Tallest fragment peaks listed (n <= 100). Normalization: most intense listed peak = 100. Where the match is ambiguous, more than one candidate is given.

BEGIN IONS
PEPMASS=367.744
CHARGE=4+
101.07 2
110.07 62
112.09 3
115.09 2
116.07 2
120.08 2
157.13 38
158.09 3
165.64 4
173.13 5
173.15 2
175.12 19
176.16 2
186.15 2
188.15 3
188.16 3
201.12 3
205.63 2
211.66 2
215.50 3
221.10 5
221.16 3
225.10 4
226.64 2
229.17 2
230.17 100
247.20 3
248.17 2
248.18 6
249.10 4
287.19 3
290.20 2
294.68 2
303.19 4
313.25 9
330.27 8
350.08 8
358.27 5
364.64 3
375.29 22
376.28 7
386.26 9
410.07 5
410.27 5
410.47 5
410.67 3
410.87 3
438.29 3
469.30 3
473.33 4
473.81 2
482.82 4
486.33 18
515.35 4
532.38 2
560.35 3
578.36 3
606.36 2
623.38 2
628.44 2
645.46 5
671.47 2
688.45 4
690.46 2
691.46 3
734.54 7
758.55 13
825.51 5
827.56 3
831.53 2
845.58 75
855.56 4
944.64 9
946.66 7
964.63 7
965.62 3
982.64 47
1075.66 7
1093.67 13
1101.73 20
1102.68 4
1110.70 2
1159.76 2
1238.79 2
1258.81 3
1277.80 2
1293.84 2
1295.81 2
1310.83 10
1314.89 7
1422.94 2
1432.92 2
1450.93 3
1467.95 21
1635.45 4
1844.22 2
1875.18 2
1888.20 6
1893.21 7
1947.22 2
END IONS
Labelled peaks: 175.12: y(1) +R | 532.38: y(2) +K(tmt) | 645.46: y(3) +L | 758.55: y(4) +L | 845.58: y(5) +S | 982.64: y(6) +H | 1110.70: y(7) +Q | 358.27: b(1) +(tmt)-K | 486.33: b(2) +Q | 623.38: b(3) +H | 1293.84: b(7) | 158.09: y(1)-NH3 | 515.35: y(2)-NH3 | 628.44: y(3)-NH3 | 827.56: y(5)-H2O | 964.63: y(6)-H2O | 965.62: y(6)-NH3 | 482.82: y(6)-H2O^2 | 1093.67: y(7)-NH3 | 469.30: b(2)-NH3 | 606.36: b(3)-NH3 | 303.19: b(3)-H2O^2 | 330.27: a(1) | 1467.95: prec | 671.47: internal SLLK(tmt) | 101.07: imm. Q | 110.07: imm. H | 112.09: imm. R-NH3 | 230.17: tag ion
Plausible peptides:
1. (tmt)-KQHSLLK(tmt)R	0.99
PTMs: a TMT 6/10/11-plex tag on the N-terminus and a TMT 6/10/11-plex tag on K7
Explained intensity: 56%
Bond coverage: 7 of 7
Stretches of unproven order: none

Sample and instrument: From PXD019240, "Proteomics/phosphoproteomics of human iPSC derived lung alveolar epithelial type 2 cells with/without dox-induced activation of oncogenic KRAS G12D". Source species: Homo sapiens. Digestion of the proteins employed trypsin. These spectra were measured on Q Exactive HF-X. Processing: isotope clusters collapsed and converted to charge 1; other peaks left as measured.